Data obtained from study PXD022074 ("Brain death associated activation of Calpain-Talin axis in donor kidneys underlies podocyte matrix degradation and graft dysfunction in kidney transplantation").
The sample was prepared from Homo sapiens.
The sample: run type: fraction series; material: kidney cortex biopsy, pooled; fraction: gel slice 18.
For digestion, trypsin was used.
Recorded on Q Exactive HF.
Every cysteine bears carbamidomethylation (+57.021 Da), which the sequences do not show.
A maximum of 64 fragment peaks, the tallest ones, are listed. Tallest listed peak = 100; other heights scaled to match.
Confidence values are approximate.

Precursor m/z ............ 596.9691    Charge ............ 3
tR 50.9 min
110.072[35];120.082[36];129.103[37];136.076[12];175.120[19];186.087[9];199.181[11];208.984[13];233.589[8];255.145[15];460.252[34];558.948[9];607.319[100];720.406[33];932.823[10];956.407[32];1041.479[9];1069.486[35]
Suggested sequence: LSHPEDYGGLIFTSPR [probable]
Mods: none
Elemental formula: C81H121N21O25
Calculated monoisotopic mass: 1787.8842 Da
Matched intensity: 77%
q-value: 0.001
Precursor neutral mass: 1787.885 Da
Order not fixed by the main ion series: L1-G9, T13-P15
Peaks accounted for: 110.072 = Imm-H | 120.082 = Imm-F | 136.076 = Imm-Y | 175.120 = y1 | 255.145 = y2-NH3 | 460.252 = y4 | 607.319 = y5 | 720.406 = y6 | 956.407 = b9 | 1069.486 = b10